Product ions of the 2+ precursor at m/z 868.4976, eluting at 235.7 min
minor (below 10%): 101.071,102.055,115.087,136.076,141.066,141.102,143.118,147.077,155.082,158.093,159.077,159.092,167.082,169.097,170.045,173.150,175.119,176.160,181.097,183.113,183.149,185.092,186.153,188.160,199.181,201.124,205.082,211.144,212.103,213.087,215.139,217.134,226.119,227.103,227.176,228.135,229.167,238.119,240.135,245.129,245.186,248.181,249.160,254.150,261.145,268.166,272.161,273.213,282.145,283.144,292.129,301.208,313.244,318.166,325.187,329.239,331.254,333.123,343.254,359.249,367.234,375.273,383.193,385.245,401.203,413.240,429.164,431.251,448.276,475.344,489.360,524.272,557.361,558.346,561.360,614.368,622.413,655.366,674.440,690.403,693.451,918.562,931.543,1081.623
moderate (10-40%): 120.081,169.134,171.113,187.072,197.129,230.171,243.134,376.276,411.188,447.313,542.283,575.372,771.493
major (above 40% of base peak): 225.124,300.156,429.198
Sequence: [+42.0106]-SLGELIYFPVQAK[+229.1629] - high
PTMs: acetylation on the N-terminus and a TMT 6/10/11-plex tag on K13
Elemental formula: C80[13C]4H131N16[15N]O22
Monoisotopic mass: 1734.9759 Da
Bond coverage: 11 of 12
Peak labels: 101.071 Q immonium | 102.055 a1 | 120.081 F immonium | 136.076 Y immonium | 143.118 LG-CO internal | 159.077 GE-CO internal | 169.134 PV-CO internal | 171.113 LG internal | 187.072 GE internal | 197.129 PV internal | 199.181 LI-CO internal | 215.139 a2 | 217.134 FP-CO internal | 225.124 b2-H2O | 227.176 LI internal | 228.135 VQ internal | 230.171 intact tag | 243.134 b2 | 245.129 FP internal | 272.161 a3 | 282.145 b3-H2O | 300.156 b3 | 325.187 PVQ internal | 359.249 y1-NH3 | 376.276 y1 | 401.203 a4 | 411.188 b4-H2O | 413.240 LGEL internal | 429.198 b4 | 447.313 y2 | 524.272 b5-H2O | 542.283 b5 | 557.361 y3-H2O | 558.346 y3-NH3 | 575.372 y3 | 655.366 b6 | 674.440 y4 | 771.493 y5 | 918.562 y6 | 1081.623 y7

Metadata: The sample originates from Emiliania huxleyi. Digest: trypsin. Instrument = Q Exactive HF; fragmentation = HCD.